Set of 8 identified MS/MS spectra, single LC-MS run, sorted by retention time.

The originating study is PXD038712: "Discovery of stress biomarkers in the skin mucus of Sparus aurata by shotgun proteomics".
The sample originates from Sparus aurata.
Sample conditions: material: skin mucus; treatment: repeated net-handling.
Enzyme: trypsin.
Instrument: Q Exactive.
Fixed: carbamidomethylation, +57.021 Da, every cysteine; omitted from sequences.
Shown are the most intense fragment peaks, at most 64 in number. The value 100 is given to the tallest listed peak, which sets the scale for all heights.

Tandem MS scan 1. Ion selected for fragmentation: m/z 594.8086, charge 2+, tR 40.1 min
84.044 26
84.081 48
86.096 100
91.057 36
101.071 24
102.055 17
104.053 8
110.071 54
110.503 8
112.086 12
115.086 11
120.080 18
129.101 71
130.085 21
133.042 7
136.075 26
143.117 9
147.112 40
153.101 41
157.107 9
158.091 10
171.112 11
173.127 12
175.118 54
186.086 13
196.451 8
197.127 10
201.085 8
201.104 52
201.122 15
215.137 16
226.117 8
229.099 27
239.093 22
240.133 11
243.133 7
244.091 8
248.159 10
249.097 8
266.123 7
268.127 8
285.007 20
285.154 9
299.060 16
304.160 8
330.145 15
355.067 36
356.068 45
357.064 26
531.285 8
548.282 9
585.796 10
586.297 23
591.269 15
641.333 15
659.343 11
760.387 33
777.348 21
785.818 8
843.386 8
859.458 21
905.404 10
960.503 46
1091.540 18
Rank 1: PMTVTQENLR
Estimated confidence: 0.90
Calculated mass: 1187.5969 Da
Peak annotations: 84.044 = immonium E-H2O; 86.096 = immonium L/I; 101.071 = immonium Q; 102.055 = immonium E; 104.053 = immonium M; 112.086 = immonium R-NH3; 157.107 = y1-H2O; 158.091 = y1-NH3; 175.118 = y1; 201.104 = a2; 229.099 = b2; 330.145 = b3; 531.285 = y4; 585.796 = precursor-H2O++; 641.333 = y5-H2O; 659.343 = y5; 760.387 = y6; 859.458 = y7; 960.503 = y8; 1091.540 = y9

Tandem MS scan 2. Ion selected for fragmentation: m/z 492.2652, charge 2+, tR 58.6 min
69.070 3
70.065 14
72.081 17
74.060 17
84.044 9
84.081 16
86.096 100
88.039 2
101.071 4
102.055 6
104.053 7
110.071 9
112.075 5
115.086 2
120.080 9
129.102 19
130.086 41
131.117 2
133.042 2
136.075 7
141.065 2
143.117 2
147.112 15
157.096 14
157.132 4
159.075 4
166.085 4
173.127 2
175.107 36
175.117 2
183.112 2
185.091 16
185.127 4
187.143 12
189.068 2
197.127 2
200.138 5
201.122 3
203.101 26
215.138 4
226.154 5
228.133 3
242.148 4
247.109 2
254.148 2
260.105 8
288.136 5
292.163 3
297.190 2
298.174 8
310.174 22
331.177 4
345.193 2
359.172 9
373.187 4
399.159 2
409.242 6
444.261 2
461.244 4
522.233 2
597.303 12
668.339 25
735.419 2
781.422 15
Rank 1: TALM[+15.9949]AAVYK
Estimated confidence: 0.90
Calculated mass: 982.5158 Da
Organism: Sparus aurata
Peak annotations: 72.081 = immonium V; 74.060 = a1; 84.081 = immonium K-NH3; 86.096 = immonium L/I; 104.053 = immonium M; 129.102 = y1-H2O; 130.086 = y1-NH3; 136.075 = immonium Y; 147.112 = y1; 242.148 = int. AAV; 292.163 = y2-H2O; 310.174 = y2; 409.242 = y3

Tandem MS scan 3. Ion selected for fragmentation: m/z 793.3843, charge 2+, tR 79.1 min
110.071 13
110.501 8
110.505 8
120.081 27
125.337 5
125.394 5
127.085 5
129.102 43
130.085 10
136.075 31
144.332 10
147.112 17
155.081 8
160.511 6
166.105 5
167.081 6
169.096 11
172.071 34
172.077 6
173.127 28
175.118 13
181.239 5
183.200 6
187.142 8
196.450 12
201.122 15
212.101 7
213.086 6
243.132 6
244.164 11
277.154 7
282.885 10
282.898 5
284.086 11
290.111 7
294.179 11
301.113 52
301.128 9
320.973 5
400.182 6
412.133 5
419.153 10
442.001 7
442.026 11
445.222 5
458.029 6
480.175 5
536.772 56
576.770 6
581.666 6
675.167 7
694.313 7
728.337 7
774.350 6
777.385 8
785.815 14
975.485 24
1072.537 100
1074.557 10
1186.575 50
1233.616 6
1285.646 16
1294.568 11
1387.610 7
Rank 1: NGEVNPPTWELSSR
Estimated confidence: 0.99
Calculated mass: 1584.7532 Da
Organism: Sparus aurata
Peak annotations: 172.071 = b2; 173.127 = int. LS-CO; 175.118 = y1; 201.122 = int. LS; 212.101 = int. NP; 243.132 = int. EL; 284.086 = b3-NH3; 301.113 = b3; 400.182 = b4; 536.772 = y9++; 777.385 = y6; 975.485 = y8; 1072.537 = y9; 1186.575 = y10; 1285.646 = y11

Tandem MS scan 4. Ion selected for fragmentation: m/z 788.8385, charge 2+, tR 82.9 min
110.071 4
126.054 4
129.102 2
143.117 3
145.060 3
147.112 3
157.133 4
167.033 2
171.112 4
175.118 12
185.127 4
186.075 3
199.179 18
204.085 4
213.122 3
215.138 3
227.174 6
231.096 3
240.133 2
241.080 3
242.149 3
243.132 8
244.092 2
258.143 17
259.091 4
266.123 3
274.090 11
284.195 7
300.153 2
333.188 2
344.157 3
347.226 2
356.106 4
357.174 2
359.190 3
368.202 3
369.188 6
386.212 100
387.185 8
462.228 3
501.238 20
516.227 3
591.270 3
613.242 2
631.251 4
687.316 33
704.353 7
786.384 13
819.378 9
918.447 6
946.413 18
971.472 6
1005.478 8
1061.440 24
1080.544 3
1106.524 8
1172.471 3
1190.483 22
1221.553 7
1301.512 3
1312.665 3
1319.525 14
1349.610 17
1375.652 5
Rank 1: SGLEEDCVWDPNR
Estimated confidence: 0.99
Calculated mass: 1575.6624 Da
Peak annotations: 143.117 = int. GL-CO; 145.060 = b2; 171.112 = int. GL; 175.118 = y1; 215.138 = int. LE-CO; 231.096 = int. EE-CO; 240.133 = b3-H2O; 241.080 = int. EE-H2O; 243.132 = int. LE; 258.143 = b3; 259.091 = int. EE; 300.153 = int. GLE; 359.190 = a4; 368.202 = y3-H2O; 369.188 = y3-NH3; 386.212 = y3; 387.185 = b4; 501.238 = y4; 516.227 = b5; 613.242 = b6-H2O; 631.251 = b6; 687.316 = y5; 786.384 = y6; 946.413 = y7; 1061.440 = y8; 1172.471 = y9-H2O; 1190.483 = y9; 1301.512 = y10-H2O; 1319.525 = y10

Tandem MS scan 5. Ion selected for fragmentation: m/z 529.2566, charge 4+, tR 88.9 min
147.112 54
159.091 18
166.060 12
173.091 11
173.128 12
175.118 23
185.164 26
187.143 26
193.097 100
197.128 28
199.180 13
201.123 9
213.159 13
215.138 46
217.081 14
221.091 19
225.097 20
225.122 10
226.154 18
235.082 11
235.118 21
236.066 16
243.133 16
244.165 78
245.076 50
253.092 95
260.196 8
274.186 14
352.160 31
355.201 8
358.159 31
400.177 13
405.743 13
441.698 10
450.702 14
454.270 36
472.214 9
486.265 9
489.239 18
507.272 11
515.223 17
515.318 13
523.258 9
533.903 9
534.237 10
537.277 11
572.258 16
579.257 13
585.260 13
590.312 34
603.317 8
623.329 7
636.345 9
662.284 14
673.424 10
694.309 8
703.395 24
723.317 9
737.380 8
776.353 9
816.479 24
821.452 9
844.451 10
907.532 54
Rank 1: DHVYFHTLYNDGHATVPK
Estimated confidence: 0.99
Calculated mass: 2113.0017 Da
Peak annotations: 147.112 = y1; 225.097 = a2; 226.154 = y2-H2O; 235.082 = b2-H2O; 244.165 = y2; 253.092 = b2; 352.160 = b3; 355.201 = y7++; 400.177 = b6++; 441.698 = b7-H2O++; 450.702 = b7++; 515.223 = b4; 515.318 = y5; 533.903 = b13+++; 534.237 = b13+++ isotope; 662.284 = b5; 694.309 = b11-H2O++

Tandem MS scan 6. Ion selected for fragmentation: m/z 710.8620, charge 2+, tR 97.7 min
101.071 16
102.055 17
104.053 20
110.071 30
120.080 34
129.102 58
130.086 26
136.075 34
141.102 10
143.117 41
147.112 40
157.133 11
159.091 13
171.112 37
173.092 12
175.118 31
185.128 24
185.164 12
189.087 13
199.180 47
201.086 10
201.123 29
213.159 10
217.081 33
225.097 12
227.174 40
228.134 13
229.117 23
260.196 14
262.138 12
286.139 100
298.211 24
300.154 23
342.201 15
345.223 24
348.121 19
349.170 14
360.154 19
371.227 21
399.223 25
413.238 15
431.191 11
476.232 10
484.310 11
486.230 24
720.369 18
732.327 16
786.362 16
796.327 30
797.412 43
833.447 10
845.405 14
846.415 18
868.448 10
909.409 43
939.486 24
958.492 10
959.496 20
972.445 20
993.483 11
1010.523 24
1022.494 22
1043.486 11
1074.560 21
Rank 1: VADLLLYM[+15.9949]HSKD
Estimated confidence: 0.99
Calculated mass: 1419.7068 Da
Organism: Sparus aurata
Peak annotations: 104.053 = immonium M; 110.071 = immonium H; 136.075 = immonium Y; 143.117 = a2; 171.112 = b2; 262.138 = y2; 286.139 = b3; 300.154 = int. ADL; 342.201 = int. DLL; 349.170 = y3; 371.227 = a4; 399.223 = b4; 413.238 = int. ADLL; 486.230 = y4; 732.327 = y6-CH4SO; 796.327 = y6; 909.409 = y7; 958.492 = y8-CH4SO; 1022.494 = y8

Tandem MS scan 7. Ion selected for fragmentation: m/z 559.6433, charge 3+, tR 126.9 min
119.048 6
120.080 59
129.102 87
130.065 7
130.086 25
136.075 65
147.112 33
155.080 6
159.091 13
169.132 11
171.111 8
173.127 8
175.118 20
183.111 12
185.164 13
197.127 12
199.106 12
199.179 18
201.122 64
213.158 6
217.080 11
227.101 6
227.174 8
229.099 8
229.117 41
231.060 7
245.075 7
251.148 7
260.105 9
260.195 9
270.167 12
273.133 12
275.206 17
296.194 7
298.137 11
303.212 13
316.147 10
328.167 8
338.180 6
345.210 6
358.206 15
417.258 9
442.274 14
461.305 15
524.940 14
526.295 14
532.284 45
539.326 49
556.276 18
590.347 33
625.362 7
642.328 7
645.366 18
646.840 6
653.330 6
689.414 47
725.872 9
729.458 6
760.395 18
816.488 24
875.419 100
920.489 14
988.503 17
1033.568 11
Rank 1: RFLDLDDIVESVKK
Estimated confidence: 0.99
Calculated mass: 1675.9145 Da
Organism: Sparus aurata
Peak annotations: 120.080 = immonium F; 129.102 = y1-H2O; 130.086 = y1-NH3; 147.112 = y1; 275.206 = y2; 298.137 = int. VES-H2O; 316.147 = int. VES; 345.210 = y6++; 417.258 = b3; 461.305 = y4; 532.284 = b4; 590.347 = y5; 645.366 = b5; 689.414 = y6; 760.395 = b6; 875.419 = b7; 988.503 = b8

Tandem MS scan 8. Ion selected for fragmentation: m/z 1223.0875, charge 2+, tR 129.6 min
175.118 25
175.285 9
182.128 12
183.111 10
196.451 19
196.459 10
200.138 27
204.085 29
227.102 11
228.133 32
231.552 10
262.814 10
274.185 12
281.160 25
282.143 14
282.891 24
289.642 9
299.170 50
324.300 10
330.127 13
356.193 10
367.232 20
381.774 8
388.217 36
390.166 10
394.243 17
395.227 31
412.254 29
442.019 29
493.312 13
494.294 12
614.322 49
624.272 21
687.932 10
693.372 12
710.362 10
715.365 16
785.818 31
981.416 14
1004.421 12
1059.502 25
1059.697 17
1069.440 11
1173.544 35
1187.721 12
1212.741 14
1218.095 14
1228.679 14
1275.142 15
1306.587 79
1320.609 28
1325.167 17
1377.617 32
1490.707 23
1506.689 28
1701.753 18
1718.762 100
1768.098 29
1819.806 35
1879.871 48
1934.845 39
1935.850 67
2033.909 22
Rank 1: QVALVDTPDWFNSEQTPNEVR
Estimated confidence: 0.99
Calculated mass: 2444.1608 Da
Organism: Sparus aurata
Peak annotations: 175.118 = y1; 200.138 = a2; 228.133 = b2; 274.185 = y2; 281.160 = b3-H2O; 282.143 = b3-NH3; 299.170 = b3; 394.243 = b4-H2O; 395.227 = b4-NH3; 412.254 = b4; 493.312 = b5-H2O; 494.294 = b5-NH3; 614.322 = y5; 710.362 = b7-NH3; 715.365 = y6; 1059.502 = y9; 1173.544 = y10; 1320.609 = y11; 1506.689 = y12; 1701.753 = y14-NH3; 1718.762 = y14; 1819.806 = y15; 1934.845 = y16; 1935.850 = y16 isotope; 2033.909 = y17